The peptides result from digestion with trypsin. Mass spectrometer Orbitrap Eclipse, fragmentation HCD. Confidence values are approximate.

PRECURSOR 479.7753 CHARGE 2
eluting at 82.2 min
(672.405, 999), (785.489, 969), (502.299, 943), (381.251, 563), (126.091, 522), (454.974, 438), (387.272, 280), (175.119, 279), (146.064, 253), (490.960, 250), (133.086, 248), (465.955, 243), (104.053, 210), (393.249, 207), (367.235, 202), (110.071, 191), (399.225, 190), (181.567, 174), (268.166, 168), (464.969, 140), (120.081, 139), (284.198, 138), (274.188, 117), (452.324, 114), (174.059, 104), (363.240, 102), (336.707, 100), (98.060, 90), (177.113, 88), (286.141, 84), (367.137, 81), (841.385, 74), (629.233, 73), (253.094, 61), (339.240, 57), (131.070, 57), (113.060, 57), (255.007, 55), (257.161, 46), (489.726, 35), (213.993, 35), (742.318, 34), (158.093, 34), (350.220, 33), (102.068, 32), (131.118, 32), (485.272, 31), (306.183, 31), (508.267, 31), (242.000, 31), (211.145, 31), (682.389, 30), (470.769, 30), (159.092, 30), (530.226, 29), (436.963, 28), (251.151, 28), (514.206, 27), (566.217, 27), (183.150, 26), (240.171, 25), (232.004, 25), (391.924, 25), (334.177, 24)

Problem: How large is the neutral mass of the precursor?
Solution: (m/z − 1.00728) × 2 = 957.536 Da.

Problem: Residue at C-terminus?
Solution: Arginine, written R.

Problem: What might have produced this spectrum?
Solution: (ac)-MLK(ac)DLVR
P(correct): 99%

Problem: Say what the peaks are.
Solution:
imm(M)	104.053
imm(K(ac)-NH3)	126.091
a1	146.064
y1-NH3	158.093
b1	174.059
y1	175.119
y2-NH3	257.161
y2	274.188
int LK(ac)	284.198
int K(ac)D	286.141
b5-H2O^2+	334.177
y5^2+	336.707
y3	387.272
y6^2+	393.249
int LK(ac)D	399.225
p-H2O^2+	470.769
y4-NH3	485.272
y4	502.299
y5	672.405
y6	785.489